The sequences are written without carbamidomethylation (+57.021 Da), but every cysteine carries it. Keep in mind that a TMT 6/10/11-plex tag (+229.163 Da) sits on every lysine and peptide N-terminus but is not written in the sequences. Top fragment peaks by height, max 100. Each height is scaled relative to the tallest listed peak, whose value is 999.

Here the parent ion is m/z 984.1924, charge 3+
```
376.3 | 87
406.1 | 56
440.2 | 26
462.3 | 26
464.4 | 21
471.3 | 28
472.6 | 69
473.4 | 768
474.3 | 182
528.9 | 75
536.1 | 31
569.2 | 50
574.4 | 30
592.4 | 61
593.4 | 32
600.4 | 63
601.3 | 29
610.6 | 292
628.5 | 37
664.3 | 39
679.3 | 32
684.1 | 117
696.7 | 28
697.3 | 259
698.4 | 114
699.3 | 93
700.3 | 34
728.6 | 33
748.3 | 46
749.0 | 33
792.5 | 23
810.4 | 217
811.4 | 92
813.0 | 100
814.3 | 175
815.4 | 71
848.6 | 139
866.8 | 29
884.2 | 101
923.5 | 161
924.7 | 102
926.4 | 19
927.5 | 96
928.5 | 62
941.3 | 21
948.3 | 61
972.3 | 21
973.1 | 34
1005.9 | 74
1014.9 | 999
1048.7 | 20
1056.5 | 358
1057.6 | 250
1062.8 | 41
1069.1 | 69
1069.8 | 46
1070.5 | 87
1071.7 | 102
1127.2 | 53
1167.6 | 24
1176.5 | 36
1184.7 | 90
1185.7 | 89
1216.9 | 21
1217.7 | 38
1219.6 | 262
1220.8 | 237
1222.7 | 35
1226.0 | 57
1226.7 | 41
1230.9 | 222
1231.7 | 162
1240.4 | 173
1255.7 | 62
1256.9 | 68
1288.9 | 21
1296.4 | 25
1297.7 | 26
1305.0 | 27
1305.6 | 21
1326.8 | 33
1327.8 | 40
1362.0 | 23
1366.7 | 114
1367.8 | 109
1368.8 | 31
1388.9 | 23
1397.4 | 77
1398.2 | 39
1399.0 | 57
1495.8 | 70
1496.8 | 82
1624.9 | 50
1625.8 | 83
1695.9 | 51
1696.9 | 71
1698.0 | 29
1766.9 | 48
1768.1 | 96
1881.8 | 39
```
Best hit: LQEVDLEYFEEAANFLLSHPK, 0.99
Modified residues: only the fixed ones; Molecular formula: C131[13C]8H210N28[15N]2O40; Precursor error: +0.8 ppm; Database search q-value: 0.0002; Protein: Acyl-coenzyme A amino acid N-acyltransferase 1 (Acnat1, A2AKK5); Protein positions: 203-223; Protein's organism: Mus musculus; Observed mass: 2949.555 Da; Residues whose order the peaks leave open: L1-Q2, V4-D5, S18-H19
Fragment annotation: 1014.9 [b15(2+)] | 473.4 [y2] | 1056.5 [b7] | 1219.6 [b8] | 697.3 [y4] | 1057.6 [b7 isotope] | 810.4 [y5] | 474.3 [y2 isotope] | 814.3 [b5] | 1240.4 [y19(2+)] | 923.5 [y6] | 848.6 [b12(2+)] | 684.1 [b9(2+)] | 698.4 [y4 isotope] | 1366.7 [b9] | 1367.8 [b9 isotope] | 924.7 [y6 isotope] | 884.2 [b13(2+)] | 813.0 [b11(2+)] | 927.5 [b6] | 811.4 [y5 isotope] | 1184.7 [y8] | 376.3 [y1] | 1070.5 [y7] | 815.4 [b5 isotope] | 1495.8 [b10] | 1069.1 [y16(2+)] | 600.4 [b3] | 1255.7 [y9] | 928.5 [b6 isotope] | 1695.9 [b12] | 1624.9 [b11] | 1766.9 [b13] | 748.3 [b10(2+)] | 1326.8 [y10] | 728.6 [y11(2+)] | 679.3 [y4-H2O] | 601.3 [b3 isotope] | 471.3 [b2] | 462.3 [y6(2+)] | 792.5 [y5-H2O]

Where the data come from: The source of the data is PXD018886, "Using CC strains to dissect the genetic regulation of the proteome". Organism: Mus musculus. Experimental condition: material: liver; strain: Collaborative Cross inbred strains (mixed); mixed: 10 Collaborative Cross mice of both sexes plus pooled reference channel. Protease for the digest: trypsin. Instrument: Orbitrap Fusion Lumos (fragmentation by CID). Fragments were measured at unit resolution, so match them within 0.5 m/z.